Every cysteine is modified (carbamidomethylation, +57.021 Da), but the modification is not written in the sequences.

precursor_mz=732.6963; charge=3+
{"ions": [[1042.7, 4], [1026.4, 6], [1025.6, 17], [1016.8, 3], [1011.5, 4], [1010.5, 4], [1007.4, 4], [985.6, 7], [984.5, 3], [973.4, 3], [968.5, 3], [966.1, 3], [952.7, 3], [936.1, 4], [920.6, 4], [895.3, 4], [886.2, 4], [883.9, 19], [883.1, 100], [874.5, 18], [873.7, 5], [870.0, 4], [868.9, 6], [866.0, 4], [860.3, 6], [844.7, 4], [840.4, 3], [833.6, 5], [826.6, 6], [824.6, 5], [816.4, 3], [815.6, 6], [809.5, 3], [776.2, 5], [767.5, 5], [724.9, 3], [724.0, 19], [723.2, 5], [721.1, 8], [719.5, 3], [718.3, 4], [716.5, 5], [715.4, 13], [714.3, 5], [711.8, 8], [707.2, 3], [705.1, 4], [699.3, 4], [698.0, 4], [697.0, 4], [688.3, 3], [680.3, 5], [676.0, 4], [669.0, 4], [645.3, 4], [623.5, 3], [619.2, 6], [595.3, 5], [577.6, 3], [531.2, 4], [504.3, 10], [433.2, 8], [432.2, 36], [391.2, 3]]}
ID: NNKDVIDTAAFFQSNVPGMK, probability 0.99
Modifications: none
Chemical formula: C96H150N26O31S
Calculated mass: 2195.0681 Da
Error: -0.5 ppm
Cleavages seen: 7 of 19
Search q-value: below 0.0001
Fragment annotation:
883.1,b16^2+
432.2,y4
724.0,b13-H2O^2+
1025.6,b19^2+
715.4,y7-NH3
504.3,y9^2+
433.2,y4 isotope
860.3,y8
716.5,y7-NH3 isotope
645.3,y6
1042.7,b10
531.2,y5

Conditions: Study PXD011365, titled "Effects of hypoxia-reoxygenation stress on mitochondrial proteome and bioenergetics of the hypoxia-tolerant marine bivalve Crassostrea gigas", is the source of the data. The sample was sourced from Magallana gigas. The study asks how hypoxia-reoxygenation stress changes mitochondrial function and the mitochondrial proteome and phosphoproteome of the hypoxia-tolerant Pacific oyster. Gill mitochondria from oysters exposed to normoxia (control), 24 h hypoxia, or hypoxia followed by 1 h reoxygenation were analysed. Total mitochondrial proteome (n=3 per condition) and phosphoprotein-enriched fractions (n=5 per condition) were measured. Recorded for this sample: material: gill mitochondria; extract: phosphoprotein-enriched mitochondrial proteins. The peptides result from digestion with trypsin. Expect fragment mass errors of up to 0.5 m/z.